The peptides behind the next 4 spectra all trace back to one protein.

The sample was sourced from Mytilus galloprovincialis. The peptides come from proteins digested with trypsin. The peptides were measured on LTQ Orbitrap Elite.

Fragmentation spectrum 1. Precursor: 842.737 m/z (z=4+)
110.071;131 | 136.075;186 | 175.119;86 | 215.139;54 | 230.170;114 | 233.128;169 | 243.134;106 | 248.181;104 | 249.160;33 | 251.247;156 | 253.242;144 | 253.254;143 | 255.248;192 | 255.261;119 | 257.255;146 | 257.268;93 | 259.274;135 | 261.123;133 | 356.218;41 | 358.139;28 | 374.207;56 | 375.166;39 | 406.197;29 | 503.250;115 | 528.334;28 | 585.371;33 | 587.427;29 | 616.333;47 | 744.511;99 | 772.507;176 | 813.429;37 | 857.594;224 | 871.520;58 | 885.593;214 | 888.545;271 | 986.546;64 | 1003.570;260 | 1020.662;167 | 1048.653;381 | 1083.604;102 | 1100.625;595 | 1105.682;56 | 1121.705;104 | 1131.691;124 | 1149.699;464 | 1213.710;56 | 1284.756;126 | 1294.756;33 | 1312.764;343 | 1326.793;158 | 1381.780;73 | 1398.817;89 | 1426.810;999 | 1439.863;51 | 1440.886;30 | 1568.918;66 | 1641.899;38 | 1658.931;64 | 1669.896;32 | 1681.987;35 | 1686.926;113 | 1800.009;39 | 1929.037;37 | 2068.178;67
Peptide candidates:
#1 [+229.1629]-K[+229.1629]GQLYTYNPYIEIIIPN[+0.9840]K[+229.1629]ENIR (95%)
Peak identities:
110.071;131 n/a | 136.075;186 imm. Y | 175.119;86 y1 | 215.139;54 int IE-CO | 230.170;114 tag ion | 233.128;169 int PY-CO | 243.134;106 int IE | 248.181;104 n/a | 249.160;33 n/a | 251.247;156 n/a | 253.242;144 n/a | 253.254;143 n/a | 255.248;192 n/a | 255.261;119 n/a | 257.255;146 n/a | 257.268;93 n/a | 259.274;135 n/a | 261.123;133 int PY | 356.218;41 int IEI | 358.139;28 n/a | 374.207;56 int PYI | 375.166;39 int YNP | 406.197;29 int YIE | 503.250;115 int PYIE | 528.334;28 n/a | 585.371;33 n/a | 587.427;29 b1 | 616.333;47 int PYIEI | 744.511;99 a3 | 772.507;176 b3 | 813.429;37 int PN[+0.9840]K[+229.1629]EN | 857.594;224 a4 | 871.520;58 y5-NH3 | 885.593;214 b4 | 888.545;271 y5 | 986.546;64 y6-NH3 | 1003.570;260 y6 | 1020.662;167 a5 | 1048.653;381 b5 | 1083.604;102 y7-NH3 | 1100.625;595 y7 | 1105.682;56 n/a | 1121.705;104 a6 | 1131.691;124 b6-H2O | 1149.699;464 b6 | 1213.710;56 y8 | 1284.756;126 n/a | 1294.756;33 b7-H2O | 1312.764;343 b7 | 1326.793;158 y9 | 1381.780;73 n/a | 1398.817;89 a8 | 1426.810;999 b8 | 1439.863;51 y10 | 1440.886;30 n/a | 1568.918;66 y11 | 1641.899;38 n/a | 1658.931;64 a10 | 1669.896;32 b10-NH3 | 1681.987;35 y12 | 1686.926;113 b10 | 1800.009;39 b11 | 1929.037;37 b12 | 2068.178;67 n/a

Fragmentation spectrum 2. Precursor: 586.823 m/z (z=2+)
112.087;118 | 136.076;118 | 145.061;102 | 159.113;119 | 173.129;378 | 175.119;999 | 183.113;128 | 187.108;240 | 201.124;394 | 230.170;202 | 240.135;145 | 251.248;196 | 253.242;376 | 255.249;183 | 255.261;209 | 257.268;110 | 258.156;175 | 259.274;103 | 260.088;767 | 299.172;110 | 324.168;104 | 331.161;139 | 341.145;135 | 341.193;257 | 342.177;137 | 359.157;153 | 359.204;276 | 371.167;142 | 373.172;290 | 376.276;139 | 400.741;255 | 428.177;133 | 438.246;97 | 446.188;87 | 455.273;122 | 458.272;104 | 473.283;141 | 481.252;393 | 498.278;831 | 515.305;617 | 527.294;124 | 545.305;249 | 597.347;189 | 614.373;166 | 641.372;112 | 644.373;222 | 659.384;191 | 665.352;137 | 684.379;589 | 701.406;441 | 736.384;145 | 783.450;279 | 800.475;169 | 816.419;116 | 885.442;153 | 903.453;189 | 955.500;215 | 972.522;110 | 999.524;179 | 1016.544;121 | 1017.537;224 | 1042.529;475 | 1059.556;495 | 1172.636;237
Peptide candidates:
#1 LSGDVSVPSRR (99%)
Peak identities:
112.087;118 imm. R-NH3 | 136.076;118 n/a | 145.061;102 int SG | 159.113;119 int VS-CO | 173.129;378 a2 | 175.119;999 y1 | 183.113;128 b2-H2O | 187.108;240 int VS | 201.124;394 b2 | 230.170;202 n/a | 240.135;145 b3-H2O | 251.248;196 n/a | 253.242;376 n/a | 255.249;183 n/a | 255.261;209 n/a | 257.268;110 n/a | 258.156;175 n/a | 259.274;103 n/a | 260.088;767 int SGD | 299.172;110 n/a | 324.168;104 n/a | 331.161;139 n/a | 341.145;135 n/a | 341.193;257 int PSR | 342.177;137 n/a | 359.157;153 int SGDV | 359.204;276 n/a | 371.167;142 n/a | 373.172;290 b4 | 376.276;139 n/a | 400.741;255 y7++ | 428.177;133 n/a | 438.246;97 n/a | 446.188;87 n/a | 455.273;122 n/a | 458.272;104 n/a | 473.283;141 n/a | 481.252;393 n/a | 498.278;831 y4-NH3 | 515.305;617 y4 | 527.294;124 n/a | 545.305;249 n/a | 597.347;189 y5-NH3 | 614.373;166 y5 | 641.372;112 n/a | 644.373;222 n/a | 659.384;191 n/a | 665.352;137 n/a | 684.379;589 y6-NH3 | 701.406;441 y6 | 736.384;145 n/a | 783.450;279 y7-NH3 | 800.475;169 y7 | 816.419;116 n/a | 885.442;153 n/a | 903.453;189 n/a | 955.500;215 y9-NH3 | 972.522;110 y9 | 999.524;179 n/a | 1016.544;121 n/a | 1017.537;224 n/a | 1042.529;475 y10-NH3 | 1059.556;495 y10 | 1172.636;237 precursor

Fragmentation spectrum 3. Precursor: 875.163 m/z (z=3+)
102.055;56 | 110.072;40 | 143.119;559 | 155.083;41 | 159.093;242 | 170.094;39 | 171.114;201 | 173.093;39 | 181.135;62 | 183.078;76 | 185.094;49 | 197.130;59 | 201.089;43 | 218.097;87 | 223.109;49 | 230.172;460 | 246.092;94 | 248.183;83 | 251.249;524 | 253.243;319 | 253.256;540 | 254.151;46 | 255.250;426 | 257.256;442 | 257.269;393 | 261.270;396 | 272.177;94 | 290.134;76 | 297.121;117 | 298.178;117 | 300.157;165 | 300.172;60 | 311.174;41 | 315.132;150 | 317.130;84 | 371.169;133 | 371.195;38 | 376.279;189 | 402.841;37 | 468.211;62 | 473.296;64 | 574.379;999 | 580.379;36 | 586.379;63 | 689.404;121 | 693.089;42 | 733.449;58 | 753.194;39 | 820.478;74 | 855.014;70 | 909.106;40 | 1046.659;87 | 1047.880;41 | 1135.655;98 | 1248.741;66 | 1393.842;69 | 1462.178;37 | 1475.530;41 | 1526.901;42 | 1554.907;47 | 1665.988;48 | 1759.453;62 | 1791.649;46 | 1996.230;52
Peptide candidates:
#1 GIEANMWLTTLSFIK[+229.1629]DPTK[+229.1629] (99%)
Peak identities:
102.055;56 imm. E | 110.072;40 n/a | 143.119;559 a2 | 155.083;41 n/a | 159.093;242 imm. W | 170.094;39 n/a | 171.114;201 b2 | 173.093;39 n/a | 181.135;62 n/a | 183.078;76 n/a | 185.094;49 n/a | 197.130;59 n/a | 201.089;43 n/a | 218.097;87 n/a | 223.109;49 n/a | 230.172;460 tag ion | 246.092;94 n/a | 248.183;83 n/a | 251.249;524 n/a | 253.243;319 n/a | 253.256;540 n/a | 254.151;46 n/a | 255.250;426 n/a | 257.256;442 n/a | 257.269;393 n/a | 261.270;396 n/a | 272.177;94 n/a | 290.134;76 n/a | 297.121;117 int EAN-H2O | 298.178;117 n/a | 300.157;165 b3 | 300.172;60 n/a | 311.174;41 n/a | 315.132;150 int EAN | 317.130;84 int ANM | 371.169;133 n/a | 371.195;38 b4 | 376.279;189 y1 | 402.841;37 n/a | 468.211;62 b5-NH3 | 473.296;64 n/a | 574.379;999 y3 | 580.379;36 y6++ | 586.379;63 int IK[+229.1629]D | 689.404;121 y4 | 693.089;42 n/a | 733.449;58 int FIK[+229.1629]D | 753.194;39 n/a | 820.478;74 n/a | 855.014;70 y11++ | 909.106;40 n/a | 1046.659;87 y5 | 1047.880;41 n/a | 1135.655;98 n/a | 1248.741;66 n/a | 1393.842;69 y8 | 1462.178;37 n/a | 1475.530;41 n/a | 1526.901;42 n/a | 1554.907;47 n/a | 1665.988;48 n/a | 1759.453;62 n/a | 1791.649;46 n/a | 1996.230;52 n/a

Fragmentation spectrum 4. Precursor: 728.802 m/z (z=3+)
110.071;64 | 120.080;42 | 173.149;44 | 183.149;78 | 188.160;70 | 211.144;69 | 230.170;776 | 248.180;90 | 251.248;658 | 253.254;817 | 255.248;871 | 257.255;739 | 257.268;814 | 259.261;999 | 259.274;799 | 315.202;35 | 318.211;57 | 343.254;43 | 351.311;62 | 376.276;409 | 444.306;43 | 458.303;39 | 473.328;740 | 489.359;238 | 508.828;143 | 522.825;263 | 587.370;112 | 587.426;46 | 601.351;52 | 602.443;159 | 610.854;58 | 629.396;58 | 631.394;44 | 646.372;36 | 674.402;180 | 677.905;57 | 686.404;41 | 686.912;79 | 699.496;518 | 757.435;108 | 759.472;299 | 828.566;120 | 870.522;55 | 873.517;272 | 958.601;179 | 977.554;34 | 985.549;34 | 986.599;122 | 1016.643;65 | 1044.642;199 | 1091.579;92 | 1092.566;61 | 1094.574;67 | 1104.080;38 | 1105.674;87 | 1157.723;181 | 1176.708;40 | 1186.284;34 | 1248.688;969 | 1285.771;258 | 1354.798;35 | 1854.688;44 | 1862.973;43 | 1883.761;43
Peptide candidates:
#1 [+229.1629]-K[+229.1629]IQSEIQSLPLIK[+229.1629] (99%)
Peak identities:
110.071;64 n/a | 120.080;42 n/a | 173.149;44 n/a | 183.149;78 n/a | 188.160;70 n/a | 211.144;69 n/a | 230.170;776 tag ion | 248.180;90 n/a | 251.248;658 n/a | 253.254;817 n/a | 255.248;871 n/a | 257.255;739 n/a | 257.268;814 n/a | 259.261;999 n/a | 259.274;799 n/a | 315.202;35 n/a | 318.211;57 n/a | 343.254;43 n/a | 351.311;62 n/a | 376.276;409 y1 | 444.306;43 n/a | 458.303;39 b4++ | 473.328;740 n/a | 489.359;238 y2 | 508.828;143 n/a | 522.825;263 b5++ | 587.370;112 n/a | 587.426;46 b1 | 601.351;52 n/a | 602.443;159 y3 | 610.854;58 n/a | 629.396;58 n/a | 631.394;44 n/a | 646.372;36 n/a | 674.402;180 n/a | 677.905;57 b8-H2O++ | 686.404;41 n/a | 686.912;79 b8++ | 699.496;518 y4 | 757.435;108 n/a | 759.472;299 n/a | 828.566;120 b3 | 870.522;55 n/a | 873.517;272 n/a | 958.601;179 n/a | 977.554;34 n/a | 985.549;34 n/a | 986.599;122 n/a | 1016.643;65 a5 | 1044.642;199 b5 | 1091.579;92 n/a | 1092.566;61 n/a | 1094.574;67 n/a | 1104.080;38 n/a | 1105.674;87 n/a | 1157.723;181 b6 | 1176.708;40 n/a | 1186.284;34 n/a | 1248.688;969 n/a | 1285.771;258 b7 | 1354.798;35 b8-H2O | 1854.688;44 n/a | 1862.973;43 n/a | 1883.761;43 n/a

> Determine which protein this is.
Vitellogenin domain-containing protein (MGAL_10B076141, A0A8B6HLJ4).